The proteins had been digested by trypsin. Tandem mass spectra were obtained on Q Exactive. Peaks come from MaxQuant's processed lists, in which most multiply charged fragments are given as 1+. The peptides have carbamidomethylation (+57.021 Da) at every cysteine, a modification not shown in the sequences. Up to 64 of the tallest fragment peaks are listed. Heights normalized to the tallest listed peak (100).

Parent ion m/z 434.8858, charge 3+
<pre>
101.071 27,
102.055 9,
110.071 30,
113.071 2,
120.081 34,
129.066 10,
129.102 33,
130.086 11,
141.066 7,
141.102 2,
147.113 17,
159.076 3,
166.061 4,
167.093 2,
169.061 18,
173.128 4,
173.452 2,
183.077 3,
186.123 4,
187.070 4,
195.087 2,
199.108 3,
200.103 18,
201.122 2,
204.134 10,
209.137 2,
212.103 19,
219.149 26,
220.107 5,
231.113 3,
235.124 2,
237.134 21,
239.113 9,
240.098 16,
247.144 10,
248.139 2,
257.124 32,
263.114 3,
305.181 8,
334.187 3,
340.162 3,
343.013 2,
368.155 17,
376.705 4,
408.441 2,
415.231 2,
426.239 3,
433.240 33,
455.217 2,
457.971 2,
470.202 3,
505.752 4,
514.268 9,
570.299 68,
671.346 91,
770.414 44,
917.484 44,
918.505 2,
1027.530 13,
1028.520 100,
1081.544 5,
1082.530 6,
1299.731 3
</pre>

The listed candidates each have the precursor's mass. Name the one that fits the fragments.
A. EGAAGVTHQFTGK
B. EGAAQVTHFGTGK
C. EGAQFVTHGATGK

It is C, EGAQFVTHGATGK. Matched b and y fragment ions: 5 for A, 4 for B and 9 for C.

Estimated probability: 99%
Explained peaks: Q immonium at 101.07, a1 at 102.06, H immonium at 110.07, F immonium at 120.08, int GA at 129.07, y1-H2O at 129.10, y1-NH3 at 130.09, y1 at 147.11, a2 at 159.08, int HG-CO at 167.09, b2-H2O at 169.06, int VT-CO at 173.13, y2-H2O at 186.12, b2 at 187.07, int HG at 195.09, int AQ at 200.10, int VT at 201.12, y2 at 204.13, int FV-CO at 219.15, int TH at 239.11, b3-H2O at 240.10, int FV at 247.14, int GAQ at 257.12, y3 at 305.18, b4-H2O at 368.16, y8-H2O++ at 376.71, y5-H2O at 415.23, y5 at 433.24, b9-H2O++ at 455.22, y10-H2O++ at 514.27, y6 at 570.30, y7 at 671.35, y8 at 770.41, y9 at 917.48, y10-H2O at 1027.53, y10-NH3 at 1028.52